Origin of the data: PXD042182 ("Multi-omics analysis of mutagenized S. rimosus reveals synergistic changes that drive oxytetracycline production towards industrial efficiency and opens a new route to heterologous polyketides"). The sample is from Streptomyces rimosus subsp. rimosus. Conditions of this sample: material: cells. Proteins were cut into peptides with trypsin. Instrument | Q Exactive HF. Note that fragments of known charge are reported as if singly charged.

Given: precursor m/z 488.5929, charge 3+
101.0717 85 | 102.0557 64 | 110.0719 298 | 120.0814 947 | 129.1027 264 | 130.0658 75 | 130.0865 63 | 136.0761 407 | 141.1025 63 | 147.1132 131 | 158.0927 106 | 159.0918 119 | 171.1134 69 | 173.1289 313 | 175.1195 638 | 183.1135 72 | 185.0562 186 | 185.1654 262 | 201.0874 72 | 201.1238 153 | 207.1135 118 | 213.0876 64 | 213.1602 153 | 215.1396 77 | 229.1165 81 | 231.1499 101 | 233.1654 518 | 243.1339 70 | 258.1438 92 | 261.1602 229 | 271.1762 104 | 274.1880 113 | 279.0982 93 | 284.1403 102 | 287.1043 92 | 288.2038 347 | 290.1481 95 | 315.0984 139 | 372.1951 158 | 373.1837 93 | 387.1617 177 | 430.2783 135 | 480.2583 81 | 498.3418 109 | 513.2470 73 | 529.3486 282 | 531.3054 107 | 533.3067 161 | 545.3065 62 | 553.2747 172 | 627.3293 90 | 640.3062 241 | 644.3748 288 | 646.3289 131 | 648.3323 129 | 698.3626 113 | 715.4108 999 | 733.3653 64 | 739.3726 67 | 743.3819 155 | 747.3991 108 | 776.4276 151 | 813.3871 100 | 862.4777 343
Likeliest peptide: VLPWTQVSGGTYR (90%)
PTMs: none | Formula: C67H102N18O19 | Calculated mass: 1462.7569 Da | Share of listed intensity explained: 19% | Backbone bonds with an ion: 5 of 12 | Protein match: Major membrane protein I (mmpI3, A0ABY3YTV6) | Residues: 53-65 | Residues the ladder does not order: V1-L2, P3-Q6, G9-Y12
Annotation: 101.0717: imm(Q), 136.0761: imm(Y), 158.0927: y1-NH3, 159.0918: imm(W), 175.1195: y1, 185.1654: a2, 213.1602: b2, 553.2747: y5, 640.3062: y6, 739.3726: y7